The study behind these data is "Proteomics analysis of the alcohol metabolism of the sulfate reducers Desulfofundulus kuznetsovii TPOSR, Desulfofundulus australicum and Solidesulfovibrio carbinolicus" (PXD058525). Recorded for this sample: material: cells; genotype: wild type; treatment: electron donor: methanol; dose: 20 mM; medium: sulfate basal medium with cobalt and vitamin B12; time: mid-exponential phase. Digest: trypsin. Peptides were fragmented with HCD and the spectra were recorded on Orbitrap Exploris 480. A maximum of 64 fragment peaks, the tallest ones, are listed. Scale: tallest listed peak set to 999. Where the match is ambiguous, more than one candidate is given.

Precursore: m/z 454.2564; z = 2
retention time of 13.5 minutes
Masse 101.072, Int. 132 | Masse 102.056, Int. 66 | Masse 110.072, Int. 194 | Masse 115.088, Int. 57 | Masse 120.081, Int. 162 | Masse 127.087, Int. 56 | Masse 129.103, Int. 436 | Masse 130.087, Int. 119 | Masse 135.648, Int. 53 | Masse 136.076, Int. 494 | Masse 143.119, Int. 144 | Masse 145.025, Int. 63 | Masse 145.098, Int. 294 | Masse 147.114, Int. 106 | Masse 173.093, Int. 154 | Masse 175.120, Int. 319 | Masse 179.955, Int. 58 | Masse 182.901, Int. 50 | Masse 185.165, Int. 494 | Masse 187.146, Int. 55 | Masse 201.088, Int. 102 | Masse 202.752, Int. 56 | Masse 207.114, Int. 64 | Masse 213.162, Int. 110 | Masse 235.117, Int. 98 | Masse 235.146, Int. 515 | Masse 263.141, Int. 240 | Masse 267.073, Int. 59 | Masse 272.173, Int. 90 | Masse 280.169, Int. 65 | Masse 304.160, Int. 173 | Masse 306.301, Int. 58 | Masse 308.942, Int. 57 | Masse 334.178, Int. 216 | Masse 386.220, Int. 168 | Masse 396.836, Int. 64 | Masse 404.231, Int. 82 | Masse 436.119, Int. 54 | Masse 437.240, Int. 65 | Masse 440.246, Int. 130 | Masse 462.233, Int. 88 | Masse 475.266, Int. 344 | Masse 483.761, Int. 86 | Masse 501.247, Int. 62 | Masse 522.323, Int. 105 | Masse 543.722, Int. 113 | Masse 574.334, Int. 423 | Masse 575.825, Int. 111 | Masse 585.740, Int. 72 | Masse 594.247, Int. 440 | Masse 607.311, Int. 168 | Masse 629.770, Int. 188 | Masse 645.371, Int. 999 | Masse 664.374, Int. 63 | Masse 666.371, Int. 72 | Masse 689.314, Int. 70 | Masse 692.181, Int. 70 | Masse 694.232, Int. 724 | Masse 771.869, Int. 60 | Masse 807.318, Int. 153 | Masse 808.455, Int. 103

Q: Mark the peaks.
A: [(136.076, "imm(Y)"), (175.120, "y1"), (235.146, "a2"), (263.141, "b2"), (334.178, "b3"), (386.220, "y4-H2O"), (404.231, "y4"), (475.266, "y5"), (574.334, "y6"), (645.371, "y7")]

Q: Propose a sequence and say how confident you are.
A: VYAVATGAR
Confidence: almost certain